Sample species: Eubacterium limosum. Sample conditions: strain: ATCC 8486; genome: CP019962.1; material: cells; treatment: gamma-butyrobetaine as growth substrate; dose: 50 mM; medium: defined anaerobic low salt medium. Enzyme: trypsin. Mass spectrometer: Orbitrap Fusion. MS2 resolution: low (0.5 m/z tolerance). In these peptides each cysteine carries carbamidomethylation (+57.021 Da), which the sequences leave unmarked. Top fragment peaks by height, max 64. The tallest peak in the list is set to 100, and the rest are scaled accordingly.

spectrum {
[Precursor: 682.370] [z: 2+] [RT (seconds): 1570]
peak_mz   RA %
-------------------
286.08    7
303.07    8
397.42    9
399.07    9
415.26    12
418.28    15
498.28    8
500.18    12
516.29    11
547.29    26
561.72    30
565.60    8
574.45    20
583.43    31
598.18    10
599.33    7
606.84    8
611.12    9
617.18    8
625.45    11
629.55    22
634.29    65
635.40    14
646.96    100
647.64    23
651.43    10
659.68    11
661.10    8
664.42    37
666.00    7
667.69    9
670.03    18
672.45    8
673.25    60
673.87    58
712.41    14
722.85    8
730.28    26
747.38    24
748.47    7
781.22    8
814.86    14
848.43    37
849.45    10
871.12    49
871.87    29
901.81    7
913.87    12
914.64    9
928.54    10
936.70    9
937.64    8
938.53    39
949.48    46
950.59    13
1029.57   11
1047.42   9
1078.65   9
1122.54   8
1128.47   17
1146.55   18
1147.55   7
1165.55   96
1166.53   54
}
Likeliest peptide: VVSETTLSETVAK
Estimated confidence: 0.99
PTMs: none; Molecular formula: C58H102N14O23; Monoisotopic mass: 1362.7242 Da; Explained intensity: 49%; Bond coverage: 10 of 12; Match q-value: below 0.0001; Order not shown by the fragments: A12-K13
Interpreted peaks: b3 at 286.08 | b4 at 415.26 | y4 at 418.28 | b5-H2O at 498.28 | b5 at 516.29 | y5 at 547.29 | y11++ at 583.43 | y6 at 634.29 | y6 M+1 at 635.40 | precursor-H2O++ at 673.25 | b7-H2O at 712.41 | b7 at 730.28 | y7 at 747.38 | y7 M+1 at 748.47 | y8 at 848.43 | y8 M+1 at 849.45 | y9 at 949.48 | y9 M+1 at 950.59 | b10-H2O at 1029.57 | b10 at 1047.42 | y10 at 1078.65 | b11-H2O at 1128.47 | b11 at 1146.55 | y11 at 1165.55 | y11 M+1 at 1166.53